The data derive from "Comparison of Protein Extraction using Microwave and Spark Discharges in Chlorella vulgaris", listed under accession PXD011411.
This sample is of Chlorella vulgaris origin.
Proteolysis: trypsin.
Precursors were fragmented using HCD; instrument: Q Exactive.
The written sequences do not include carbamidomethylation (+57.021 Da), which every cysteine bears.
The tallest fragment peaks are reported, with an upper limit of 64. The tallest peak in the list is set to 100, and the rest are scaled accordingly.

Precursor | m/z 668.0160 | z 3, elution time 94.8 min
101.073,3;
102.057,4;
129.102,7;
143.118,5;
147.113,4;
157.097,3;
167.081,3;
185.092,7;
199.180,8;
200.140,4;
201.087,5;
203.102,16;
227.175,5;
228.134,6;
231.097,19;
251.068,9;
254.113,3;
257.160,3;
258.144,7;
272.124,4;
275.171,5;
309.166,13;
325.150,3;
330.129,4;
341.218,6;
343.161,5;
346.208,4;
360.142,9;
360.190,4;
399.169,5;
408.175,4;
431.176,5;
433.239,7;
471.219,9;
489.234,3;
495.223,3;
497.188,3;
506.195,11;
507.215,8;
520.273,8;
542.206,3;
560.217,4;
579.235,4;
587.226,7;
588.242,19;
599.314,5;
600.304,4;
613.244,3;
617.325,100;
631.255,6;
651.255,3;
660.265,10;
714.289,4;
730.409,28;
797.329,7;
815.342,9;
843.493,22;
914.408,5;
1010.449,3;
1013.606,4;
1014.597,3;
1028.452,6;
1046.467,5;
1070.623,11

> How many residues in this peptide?
Residues: 20.

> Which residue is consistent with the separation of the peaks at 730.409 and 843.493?
The residue matching the gap of 113.084 is leucine or isoleucine (L/I), residue mass 113.084.

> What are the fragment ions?
129.102 y(1)-H2O
147.113 y(1)
157.097 internal VG
167.081 internal PS-H2O
185.092 internal PS
199.180 internal IL-CO
201.087 internal EA
203.102 a(2)
227.175 internal IL
228.134 internal GGI
231.097 b(2)
254.113 internal AEA-H2O
257.160 y(2)-H2O
258.144 y(2)-NH3
272.124 internal AEA
275.171 y(2)
309.166 y(6)++
330.129 internal EEA
341.218 internal GGIL
343.161 internal PSSA
346.208 y(3)
360.142 b(3)
431.176 b(4)
433.239 y(4)
471.219 internal PSSAQ
520.273 y(5)
542.206 b(5)-H2O
560.217 b(5)
599.314 y(6)-H2O
600.304 y(6)-NH3
613.244 b(6)-H2O
617.325 y(6)
631.255 b(6)
714.289 b(7)-H2O
730.409 y(7)
815.342 b(8)-H2O
843.493 y(8)
914.408 b(9)-H2O
1013.606 y(10)
1028.452 b(11)-H2O
1046.467 b(11)
1070.623 y(11)

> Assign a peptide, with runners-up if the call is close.
TEEAEATTVGGILLPSSAQK, confident

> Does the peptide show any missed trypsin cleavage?
It has none.

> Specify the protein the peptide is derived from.
20 kDa chaperonin, chloroplastic (D9Q98_007486, A0A9D4TLB1), residues 51 to 70.